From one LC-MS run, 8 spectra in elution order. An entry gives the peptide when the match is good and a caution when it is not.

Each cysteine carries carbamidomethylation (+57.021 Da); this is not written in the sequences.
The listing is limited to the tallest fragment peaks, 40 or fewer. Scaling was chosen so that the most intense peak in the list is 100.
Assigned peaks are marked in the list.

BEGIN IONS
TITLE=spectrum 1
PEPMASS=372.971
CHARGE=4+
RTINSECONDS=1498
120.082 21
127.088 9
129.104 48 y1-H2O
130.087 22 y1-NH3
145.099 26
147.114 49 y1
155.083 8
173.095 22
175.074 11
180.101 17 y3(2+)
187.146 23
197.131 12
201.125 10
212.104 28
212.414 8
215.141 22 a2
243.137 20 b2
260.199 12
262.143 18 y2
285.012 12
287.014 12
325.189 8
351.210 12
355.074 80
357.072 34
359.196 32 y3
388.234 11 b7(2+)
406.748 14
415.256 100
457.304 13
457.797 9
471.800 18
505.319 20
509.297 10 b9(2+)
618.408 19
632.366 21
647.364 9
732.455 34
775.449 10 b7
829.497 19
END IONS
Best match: LEVKPHALELPDK - high
Intensity explained: 29% | Backbone bonds with an ion: 6 of 12 | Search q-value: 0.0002 | Protein: Ribosomal protein uL30-like (RPL7L1, Q6DKI1) | Location: 81-93

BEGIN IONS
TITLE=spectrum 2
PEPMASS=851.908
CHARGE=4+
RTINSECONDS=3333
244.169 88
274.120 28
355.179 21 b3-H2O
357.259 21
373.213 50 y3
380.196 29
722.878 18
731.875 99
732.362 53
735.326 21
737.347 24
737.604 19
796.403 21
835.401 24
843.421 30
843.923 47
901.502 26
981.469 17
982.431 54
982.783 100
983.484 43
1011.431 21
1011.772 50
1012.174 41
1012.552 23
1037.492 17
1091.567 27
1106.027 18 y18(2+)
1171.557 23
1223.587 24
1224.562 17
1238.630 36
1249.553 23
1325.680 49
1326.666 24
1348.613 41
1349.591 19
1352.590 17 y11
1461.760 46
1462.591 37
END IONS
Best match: VSWSPAEDHNAPIEKYDIEFEDKEMAPEK - low

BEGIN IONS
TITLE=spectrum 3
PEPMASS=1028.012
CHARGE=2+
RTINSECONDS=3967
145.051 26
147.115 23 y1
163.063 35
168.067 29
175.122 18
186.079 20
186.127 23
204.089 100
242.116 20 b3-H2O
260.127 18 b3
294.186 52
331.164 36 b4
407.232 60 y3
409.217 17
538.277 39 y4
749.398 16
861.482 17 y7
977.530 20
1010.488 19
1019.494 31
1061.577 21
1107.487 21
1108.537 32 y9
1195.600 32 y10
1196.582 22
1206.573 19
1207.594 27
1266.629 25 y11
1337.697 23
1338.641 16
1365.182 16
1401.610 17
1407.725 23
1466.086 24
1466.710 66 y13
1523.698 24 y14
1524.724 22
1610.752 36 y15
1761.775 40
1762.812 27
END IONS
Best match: STAALSGEAASCSPIIMPYK at M+1 - fairly high
Intensity explained: 37% | Backbone bonds with an ion: 12 of 19

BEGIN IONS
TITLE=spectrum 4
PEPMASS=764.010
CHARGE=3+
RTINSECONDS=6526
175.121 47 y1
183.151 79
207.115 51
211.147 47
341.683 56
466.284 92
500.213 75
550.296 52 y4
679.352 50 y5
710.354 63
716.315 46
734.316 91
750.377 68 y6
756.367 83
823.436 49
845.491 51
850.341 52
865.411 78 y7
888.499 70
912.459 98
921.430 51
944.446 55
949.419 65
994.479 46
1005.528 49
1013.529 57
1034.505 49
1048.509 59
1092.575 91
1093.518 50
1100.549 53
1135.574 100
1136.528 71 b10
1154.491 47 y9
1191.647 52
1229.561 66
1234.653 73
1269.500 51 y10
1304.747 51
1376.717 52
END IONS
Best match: LMAGFVECLDCEDAEEFVR - fairly high
Intensity explained: 19% | Backbone bonds with an ion: 7 of 18 | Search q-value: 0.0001 | Protein: Nuclear pore complex protein Nup205 (NUP205, Q92621) | Location: 947-965

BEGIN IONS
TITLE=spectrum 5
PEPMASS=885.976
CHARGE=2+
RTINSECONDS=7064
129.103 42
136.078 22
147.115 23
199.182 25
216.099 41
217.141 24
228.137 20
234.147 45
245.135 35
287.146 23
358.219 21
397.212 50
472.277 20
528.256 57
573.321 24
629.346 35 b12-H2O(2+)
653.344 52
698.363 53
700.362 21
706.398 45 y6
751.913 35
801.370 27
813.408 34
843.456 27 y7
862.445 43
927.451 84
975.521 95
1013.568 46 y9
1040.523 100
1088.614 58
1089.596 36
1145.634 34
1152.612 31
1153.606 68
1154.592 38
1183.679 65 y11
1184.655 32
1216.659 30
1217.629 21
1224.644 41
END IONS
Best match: EMDLVGLGLHPLFSSR - fairly high
Intensity explained: 13% | Backbone bonds with an ion: 4 of 15 | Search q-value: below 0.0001 | Protein: ATP-dependent RNA helicase DDX54 (DDX54, Q8TDD1) | Location: 536-551

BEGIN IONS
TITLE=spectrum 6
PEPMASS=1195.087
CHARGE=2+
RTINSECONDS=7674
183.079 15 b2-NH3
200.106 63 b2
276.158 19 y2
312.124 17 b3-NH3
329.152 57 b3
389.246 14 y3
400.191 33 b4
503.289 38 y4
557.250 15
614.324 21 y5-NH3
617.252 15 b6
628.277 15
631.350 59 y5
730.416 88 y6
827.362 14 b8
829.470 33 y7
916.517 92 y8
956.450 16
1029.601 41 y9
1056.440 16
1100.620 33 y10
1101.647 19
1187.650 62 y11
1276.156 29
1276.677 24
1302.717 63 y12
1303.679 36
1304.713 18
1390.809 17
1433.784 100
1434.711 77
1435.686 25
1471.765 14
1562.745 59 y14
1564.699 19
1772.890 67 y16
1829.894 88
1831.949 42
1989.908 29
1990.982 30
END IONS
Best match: AQEACGPLEMDSALSVVQNLEK - high
Intensity explained: 59% | Backbone bonds with an ion: 16 of 21 | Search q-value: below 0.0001 | Protein: Talin-1 (TLN1, Q9Y490) | Location: 1041-1062

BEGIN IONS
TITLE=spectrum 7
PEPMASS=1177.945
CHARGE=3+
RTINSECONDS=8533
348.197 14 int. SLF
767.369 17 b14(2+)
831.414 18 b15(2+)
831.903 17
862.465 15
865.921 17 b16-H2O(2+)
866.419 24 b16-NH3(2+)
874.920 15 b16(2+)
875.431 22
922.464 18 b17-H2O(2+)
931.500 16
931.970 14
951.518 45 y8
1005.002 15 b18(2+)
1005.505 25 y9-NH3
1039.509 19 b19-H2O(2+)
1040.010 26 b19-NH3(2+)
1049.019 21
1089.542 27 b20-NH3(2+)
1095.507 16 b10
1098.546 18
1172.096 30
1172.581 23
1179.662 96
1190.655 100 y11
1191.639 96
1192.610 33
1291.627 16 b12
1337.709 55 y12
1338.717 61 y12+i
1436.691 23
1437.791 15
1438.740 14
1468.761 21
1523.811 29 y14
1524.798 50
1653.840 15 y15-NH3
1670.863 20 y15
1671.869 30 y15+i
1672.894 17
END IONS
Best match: HDQDRDGALSPVELQSLFSVFPAAPWGPELPR - fairly high
Intensity explained: 53% | Backbone bonds with an ion: 10 of 31 | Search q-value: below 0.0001 | Protein: Mitochondrial Rho GTPase 2 (RHOT2, Q8IXI1) | Location: 316-347

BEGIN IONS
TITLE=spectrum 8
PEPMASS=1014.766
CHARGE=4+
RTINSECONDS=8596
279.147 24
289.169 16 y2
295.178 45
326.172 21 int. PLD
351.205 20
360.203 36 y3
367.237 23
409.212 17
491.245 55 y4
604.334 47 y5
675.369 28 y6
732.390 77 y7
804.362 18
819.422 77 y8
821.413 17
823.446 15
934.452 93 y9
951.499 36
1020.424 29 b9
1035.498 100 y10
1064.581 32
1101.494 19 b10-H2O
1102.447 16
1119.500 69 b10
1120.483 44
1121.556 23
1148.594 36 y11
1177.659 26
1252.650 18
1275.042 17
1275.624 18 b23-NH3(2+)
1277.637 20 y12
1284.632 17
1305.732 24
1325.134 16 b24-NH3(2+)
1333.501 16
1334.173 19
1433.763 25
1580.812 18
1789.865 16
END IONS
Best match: WGSECLATDVPLDTLESNLQHLSVLELTDSGALMANR - fairly high
Intensity explained: 59% | Backbone bonds with an ion: 13 of 36 | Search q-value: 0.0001 | Protein: Nuclear pore complex protein Nup160 (NUP160, Q12769) | Location: 778-814

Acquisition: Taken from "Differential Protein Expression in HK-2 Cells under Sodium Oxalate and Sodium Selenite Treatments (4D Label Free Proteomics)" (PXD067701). In terms of species, the sample is from Homo sapiens. Experimental condition: strain: HK-2; material: cells. For digestion, trypsin was used. Instrument: Q Exactive (fragmentation by HCD).